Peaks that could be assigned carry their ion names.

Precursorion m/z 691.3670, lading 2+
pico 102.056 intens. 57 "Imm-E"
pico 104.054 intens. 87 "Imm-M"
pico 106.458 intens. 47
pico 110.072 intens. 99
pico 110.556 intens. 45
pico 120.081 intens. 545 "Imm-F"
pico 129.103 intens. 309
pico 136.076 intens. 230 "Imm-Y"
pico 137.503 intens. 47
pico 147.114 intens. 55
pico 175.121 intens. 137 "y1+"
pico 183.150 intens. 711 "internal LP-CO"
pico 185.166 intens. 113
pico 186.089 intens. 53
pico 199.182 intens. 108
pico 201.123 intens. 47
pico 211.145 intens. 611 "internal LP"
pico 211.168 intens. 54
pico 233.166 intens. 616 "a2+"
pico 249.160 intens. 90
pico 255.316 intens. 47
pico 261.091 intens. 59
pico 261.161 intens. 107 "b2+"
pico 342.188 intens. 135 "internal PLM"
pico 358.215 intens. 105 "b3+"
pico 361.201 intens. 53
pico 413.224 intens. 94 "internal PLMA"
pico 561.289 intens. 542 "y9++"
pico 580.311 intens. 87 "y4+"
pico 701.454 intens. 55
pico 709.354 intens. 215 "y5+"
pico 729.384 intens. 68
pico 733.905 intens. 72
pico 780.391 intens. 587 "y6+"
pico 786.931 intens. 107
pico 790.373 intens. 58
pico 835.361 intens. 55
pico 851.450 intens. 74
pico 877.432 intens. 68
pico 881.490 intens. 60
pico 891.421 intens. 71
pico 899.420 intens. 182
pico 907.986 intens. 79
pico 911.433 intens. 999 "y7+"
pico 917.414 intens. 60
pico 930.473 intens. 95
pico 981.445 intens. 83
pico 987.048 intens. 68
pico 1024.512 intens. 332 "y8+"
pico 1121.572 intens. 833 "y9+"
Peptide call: FLPLMAEELYR
Match probability: 0.99
Lower-ranked matches: none found
Elemental formula: C65H100N14O17S
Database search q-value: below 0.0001
Source protein: Gamma-glutamyl phosphate reductase (proA, A0A8S0WG84)
Precursor neutral mass: 1380.719 Da

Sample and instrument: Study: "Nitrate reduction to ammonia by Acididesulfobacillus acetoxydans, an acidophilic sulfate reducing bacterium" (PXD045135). Source species: Acididesulfobacillus acetoxydans. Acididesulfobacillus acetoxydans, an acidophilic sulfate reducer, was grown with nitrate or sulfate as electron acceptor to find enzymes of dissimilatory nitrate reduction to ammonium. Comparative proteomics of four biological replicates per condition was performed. Recorded for this sample: strain: DSM 29876; material: cells; medium: anoxic basal medium with glycerol and yeast extract; time: mid-exponential phase; treatment: nitrate as electron acceptor (20 mM nitrate). Digestion protease: trypsin. Fragmentation was carried out by HCD, with Orbitrap Exploris 480 as the instrument.